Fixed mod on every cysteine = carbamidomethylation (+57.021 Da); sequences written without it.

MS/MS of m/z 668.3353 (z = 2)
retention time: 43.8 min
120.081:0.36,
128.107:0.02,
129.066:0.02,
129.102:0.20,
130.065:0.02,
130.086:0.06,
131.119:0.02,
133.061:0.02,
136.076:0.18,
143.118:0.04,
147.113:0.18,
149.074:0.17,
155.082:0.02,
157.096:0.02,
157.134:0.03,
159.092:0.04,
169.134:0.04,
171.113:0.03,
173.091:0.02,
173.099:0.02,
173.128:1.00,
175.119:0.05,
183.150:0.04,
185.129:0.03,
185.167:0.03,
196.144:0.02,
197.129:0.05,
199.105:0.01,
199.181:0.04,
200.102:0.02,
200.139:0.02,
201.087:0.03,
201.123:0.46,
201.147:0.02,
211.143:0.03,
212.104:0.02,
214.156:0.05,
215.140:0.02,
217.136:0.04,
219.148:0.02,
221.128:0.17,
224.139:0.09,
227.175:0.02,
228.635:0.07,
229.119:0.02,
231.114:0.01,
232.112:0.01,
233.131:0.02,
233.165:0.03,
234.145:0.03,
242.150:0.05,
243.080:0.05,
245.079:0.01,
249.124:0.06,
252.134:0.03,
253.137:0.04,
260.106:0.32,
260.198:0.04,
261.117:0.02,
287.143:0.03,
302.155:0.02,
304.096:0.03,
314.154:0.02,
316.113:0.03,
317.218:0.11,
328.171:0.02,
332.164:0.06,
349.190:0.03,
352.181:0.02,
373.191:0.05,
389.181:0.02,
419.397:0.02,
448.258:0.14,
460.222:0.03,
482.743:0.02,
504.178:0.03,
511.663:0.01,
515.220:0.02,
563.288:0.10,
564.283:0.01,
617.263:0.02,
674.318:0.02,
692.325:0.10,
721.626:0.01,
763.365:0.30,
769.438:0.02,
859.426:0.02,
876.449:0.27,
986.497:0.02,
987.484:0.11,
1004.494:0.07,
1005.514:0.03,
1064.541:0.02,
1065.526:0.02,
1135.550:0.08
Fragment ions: 129.102 (y1-H2O); 130.086 (y1-NH3); 143.118 (internal GI-CO); 147.113 (y1); 157.134 (internal LA-CO); 171.113 (internal GI); 173.091 (internal AE-CO); 173.128 (a2); 185.129 (internal LA); 201.087 (internal AE); 201.123 (b2); 214.156 (internal QL-CO); 232.112 (internal MQ-CO); 242.150 (internal QL); 245.079 (internal ED); 260.106 (internal MQ); 260.198 (y2); 302.155 (internal MGI); 304.096 (internal DMG); 314.154 (b3-H2O); 316.113 (internal AED); 317.218 (y3); 332.164 (b3); 373.191 (internal LMQ); 448.258 (y4); 460.222 (b4); 563.288 (y5); 674.318 (y6-H2O); 692.325 (y6); 763.365 (y7); 859.426 (y8-NH3); 876.449 (y8); 986.497 (y9-H2O); 987.484 (y9-NH3); 1135.550 (y10)
ID: SLMQLAEDMGIK (0.99)
Modified residues: none
Precursor error: -1.0 ppm
Share of listed intensity explained: 63%

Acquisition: Enzyme: trypsin. Data were collected with HCD fragmentation on Q Exactive HF.